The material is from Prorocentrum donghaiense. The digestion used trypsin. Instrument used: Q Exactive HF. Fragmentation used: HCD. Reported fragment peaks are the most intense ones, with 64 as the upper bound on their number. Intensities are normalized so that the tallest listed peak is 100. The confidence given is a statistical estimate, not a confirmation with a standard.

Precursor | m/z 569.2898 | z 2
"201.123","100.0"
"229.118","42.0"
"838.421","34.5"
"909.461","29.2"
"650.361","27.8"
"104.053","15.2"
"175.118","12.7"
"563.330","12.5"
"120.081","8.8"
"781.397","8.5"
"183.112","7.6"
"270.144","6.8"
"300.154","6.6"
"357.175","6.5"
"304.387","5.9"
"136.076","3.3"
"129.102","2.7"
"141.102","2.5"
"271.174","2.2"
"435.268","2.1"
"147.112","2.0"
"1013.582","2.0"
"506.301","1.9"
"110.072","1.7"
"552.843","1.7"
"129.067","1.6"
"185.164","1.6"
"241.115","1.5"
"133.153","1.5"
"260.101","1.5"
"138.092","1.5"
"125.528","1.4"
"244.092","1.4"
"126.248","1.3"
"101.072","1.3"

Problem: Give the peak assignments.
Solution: 201.12 is a2+, 229.12 is b2+, 838.42 is y8+, 909.46 is y9+, 650.36 is y6+, 104.05 is M immonium, 175.12 is y1+, 563.33 is y5+, 120.08 is F immonium, 781.40 is y7+, 300.15 is b3+, 357.18 is b4+, 271.17 is y2-NH3+, 435.27 is y3+, 506.30 is y4+, 129.07 is internal-AG, 101.07 is internal-AG-CO

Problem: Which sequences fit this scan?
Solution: DLAGMSGAFLR
Probability: 0.99

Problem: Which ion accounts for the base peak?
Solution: m/z 201.123 is identified as a2+, representing the first 2 residues (DL), charge 1+, minus CO.

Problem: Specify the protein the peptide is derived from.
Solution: RRM domain-containing protein (PCOR1329_LOCUS35297, A0ABN9T510, Prorocentrum cordatum), residues 114 to 124.

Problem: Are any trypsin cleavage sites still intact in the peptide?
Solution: Count: 0.